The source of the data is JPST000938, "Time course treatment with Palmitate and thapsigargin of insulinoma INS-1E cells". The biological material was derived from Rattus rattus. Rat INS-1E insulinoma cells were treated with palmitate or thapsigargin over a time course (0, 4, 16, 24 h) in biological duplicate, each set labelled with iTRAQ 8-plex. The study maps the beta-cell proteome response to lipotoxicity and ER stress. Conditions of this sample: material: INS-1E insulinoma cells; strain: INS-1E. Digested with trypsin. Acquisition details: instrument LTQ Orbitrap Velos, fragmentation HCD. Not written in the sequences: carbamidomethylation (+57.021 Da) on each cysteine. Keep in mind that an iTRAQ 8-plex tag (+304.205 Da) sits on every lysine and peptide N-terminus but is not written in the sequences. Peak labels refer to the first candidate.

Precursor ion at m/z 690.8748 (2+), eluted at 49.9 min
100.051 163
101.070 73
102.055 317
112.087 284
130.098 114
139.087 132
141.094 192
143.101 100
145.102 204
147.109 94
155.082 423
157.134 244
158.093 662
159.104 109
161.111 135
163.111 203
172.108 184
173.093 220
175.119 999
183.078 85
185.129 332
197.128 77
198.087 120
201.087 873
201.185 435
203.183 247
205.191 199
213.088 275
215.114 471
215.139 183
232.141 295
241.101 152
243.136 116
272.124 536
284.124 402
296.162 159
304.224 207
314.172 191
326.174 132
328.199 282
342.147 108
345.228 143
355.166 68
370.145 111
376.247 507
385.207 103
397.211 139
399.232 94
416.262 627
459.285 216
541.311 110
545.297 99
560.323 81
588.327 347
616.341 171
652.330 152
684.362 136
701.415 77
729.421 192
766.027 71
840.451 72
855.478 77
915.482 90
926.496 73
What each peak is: 175.12: y1 | 232.14: y2 | 345.23: y3 | 416.26: y4 | 545.30: y5 | 616.34: y6 | 729.42: y7 | 376.25: b1 | 652.33: b3 | 158.09: y1-17 | 215.11: y2-17 | 328.20: y3-17 | 399.23: y4-17 | 840.45: y8-18 | 459.29: b2-64 | 588.33: b3-64 | 701.42: b4-64 | 272.12: AEA internal | 296.16: EIA-18 internal | 314.17: EIA internal | 385.21: IAEA internal | 102.06: imm. E | 112.09: imm. R-17
ID: AM(ox)EIAEALGR (almost certain)
Theoretical neutral mass: 1379.7386 Da
Backbone bonds with an ion: 8 of 9
Order not fixed by the main ion series: M2-E3